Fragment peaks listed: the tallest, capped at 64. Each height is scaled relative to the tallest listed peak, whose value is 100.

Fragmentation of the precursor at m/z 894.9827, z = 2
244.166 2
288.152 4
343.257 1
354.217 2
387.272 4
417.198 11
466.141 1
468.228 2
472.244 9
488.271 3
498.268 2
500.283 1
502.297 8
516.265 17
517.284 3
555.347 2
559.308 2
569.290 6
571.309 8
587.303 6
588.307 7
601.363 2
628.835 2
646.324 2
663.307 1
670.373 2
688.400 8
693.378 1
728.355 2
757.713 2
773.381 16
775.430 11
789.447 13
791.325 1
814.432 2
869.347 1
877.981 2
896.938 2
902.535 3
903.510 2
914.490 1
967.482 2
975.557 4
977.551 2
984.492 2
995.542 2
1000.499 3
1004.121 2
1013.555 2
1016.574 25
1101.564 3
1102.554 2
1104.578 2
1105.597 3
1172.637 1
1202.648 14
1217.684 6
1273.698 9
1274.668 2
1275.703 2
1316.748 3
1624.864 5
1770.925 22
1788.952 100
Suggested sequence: SK[Lactyl]EVAWNLTSVDLVR - fairly high, 90%
PTMs: lactylation on K2; Theoretical neutral mass: 1787.9418 Da; Share of listed intensity explained: 65%; Bond coverage: 11 of 14; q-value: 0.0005; Precursor neutral mass: 1787.951 Da; Order not shown by the fragments: S1-K2, L13-R15
Fragment annotation: [(288.152, "b2"), (387.272, "y3"), (417.198, "b3"), (488.271, "a4"), (500.283, "y9-NH3²⁺"), (502.297, "y4"), (516.265, "b4"), (559.308, "a5"), (569.290, "b5-H2O"), (587.303, "b5"), (601.363, "y5"), (628.835, "y11-NH3²⁺"), (688.400, "y6"), (773.381, "b6"), (789.447, "y7"), (902.535, "y8"), (1000.499, "b8"), (1016.574, "y9"), (1101.564, "b9"), (1202.648, "y10"), (1273.698, "y11"), (1788.952, "p")]

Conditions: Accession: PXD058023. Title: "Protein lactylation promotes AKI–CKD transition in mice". The analysed material came from Mus musculus. The proteins underwent trypsin digestion. These spectra were measured on timsTOF Pro. These are deconvoluted peaks, so an ion of higher charge, the precursor included, can appear at its 1+ m/z.